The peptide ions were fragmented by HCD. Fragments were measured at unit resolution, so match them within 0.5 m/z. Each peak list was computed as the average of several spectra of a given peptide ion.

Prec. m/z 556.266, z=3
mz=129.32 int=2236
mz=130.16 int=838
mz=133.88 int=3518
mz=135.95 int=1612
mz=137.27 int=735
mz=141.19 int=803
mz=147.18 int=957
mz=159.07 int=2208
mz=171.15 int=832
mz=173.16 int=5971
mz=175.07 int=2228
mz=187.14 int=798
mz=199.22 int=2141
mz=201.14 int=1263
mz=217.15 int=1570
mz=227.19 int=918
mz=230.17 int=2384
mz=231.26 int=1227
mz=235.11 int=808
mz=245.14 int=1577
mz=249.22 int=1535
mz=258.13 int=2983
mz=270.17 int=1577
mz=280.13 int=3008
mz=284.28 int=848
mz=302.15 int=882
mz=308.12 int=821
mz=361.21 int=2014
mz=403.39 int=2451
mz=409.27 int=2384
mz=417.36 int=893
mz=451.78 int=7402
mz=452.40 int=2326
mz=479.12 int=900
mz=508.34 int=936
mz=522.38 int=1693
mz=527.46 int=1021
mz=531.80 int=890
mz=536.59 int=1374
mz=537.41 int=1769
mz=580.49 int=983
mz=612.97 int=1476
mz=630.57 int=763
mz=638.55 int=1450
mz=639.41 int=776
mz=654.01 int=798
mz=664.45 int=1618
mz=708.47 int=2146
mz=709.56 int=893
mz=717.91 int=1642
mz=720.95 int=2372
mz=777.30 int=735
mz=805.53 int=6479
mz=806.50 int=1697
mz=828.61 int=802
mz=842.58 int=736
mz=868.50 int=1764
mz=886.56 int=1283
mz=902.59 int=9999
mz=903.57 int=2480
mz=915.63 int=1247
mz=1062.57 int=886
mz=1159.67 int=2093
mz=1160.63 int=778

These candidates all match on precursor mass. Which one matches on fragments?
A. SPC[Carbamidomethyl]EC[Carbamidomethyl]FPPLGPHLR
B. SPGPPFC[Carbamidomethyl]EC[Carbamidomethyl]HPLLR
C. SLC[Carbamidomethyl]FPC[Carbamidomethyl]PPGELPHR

C (SLC[Carbamidomethyl]FPC[Carbamidomethyl]PPGELPHR).

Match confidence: 0.99
Fragment matches: 175.07 (y1) | 409.27 (y3) | 522.38 (y4) | 708.47 (y6) | 805.53 (y7) | 403.39 (y7++) | 902.59 (y8) | 451.78 (y8++) | 1062.57 (y9) | 531.80 (y9++) | 1159.67 (y10) | 580.49 (y10++) | 654.01 (y11++) | 201.14 (b2) | 361.21 (b3) | 508.34 (b4) | 173.16 (a2) | 709.56 (y6 M+1) | 806.50 (y7 M+1) | 903.57 (y8 M+1) | 1160.63 (y10 M+1)